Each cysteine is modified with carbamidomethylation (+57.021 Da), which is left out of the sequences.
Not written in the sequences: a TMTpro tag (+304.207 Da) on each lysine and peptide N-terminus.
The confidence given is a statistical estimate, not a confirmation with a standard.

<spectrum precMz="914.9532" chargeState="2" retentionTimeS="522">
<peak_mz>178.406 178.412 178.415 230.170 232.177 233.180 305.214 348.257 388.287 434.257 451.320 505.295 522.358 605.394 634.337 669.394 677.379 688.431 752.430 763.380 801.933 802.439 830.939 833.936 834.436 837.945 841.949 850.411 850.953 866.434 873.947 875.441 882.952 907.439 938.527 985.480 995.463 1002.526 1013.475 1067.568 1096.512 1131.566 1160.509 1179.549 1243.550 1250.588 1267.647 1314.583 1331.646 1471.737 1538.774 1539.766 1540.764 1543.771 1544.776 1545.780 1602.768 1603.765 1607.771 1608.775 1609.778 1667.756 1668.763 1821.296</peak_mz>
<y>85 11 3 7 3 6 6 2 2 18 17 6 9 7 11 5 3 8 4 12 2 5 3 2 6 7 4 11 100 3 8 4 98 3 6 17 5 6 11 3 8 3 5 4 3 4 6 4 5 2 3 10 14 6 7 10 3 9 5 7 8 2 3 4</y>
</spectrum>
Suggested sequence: EAEESYM(+15.99)M(+15.99)AK
Confidence in the match: 99%
Modifications: oxidation on M7 and oxidation on M8; Elemental formula: C65[13C]14H127N13[15N]4O27S2; Monoisotopic mass: 1827.8880 Da; Explained intensity: 41%; Bonds covered: 9 of 9; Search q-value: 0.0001; Source protein: Protein O-mannosyl-transferase TMTC3 (TMTC3, Q6ZXV5)
Fragment assignments:
305.214 intact tag
434.257 b1
451.320 y1
505.295 b2
522.358 y2
605.394 y3-64
634.337 b3
669.394 y3
752.430 y4-64
763.380 b4
850.411 b5
882.952 precursor-64^2
985.480 a6
995.463 b6-18
1002.526 y6-64
1013.475 b6
1096.512 b7-64
1131.566 y7-64
1160.509 b7
1243.550 b8-64
1314.583 b9-64
1331.646 y9-64

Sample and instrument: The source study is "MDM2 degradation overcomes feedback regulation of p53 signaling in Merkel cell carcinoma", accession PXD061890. Biological source: Homo sapiens. The protease used was trypsin. How were the spectra acquired? On Orbitrap Fusion Lumos, using HCD.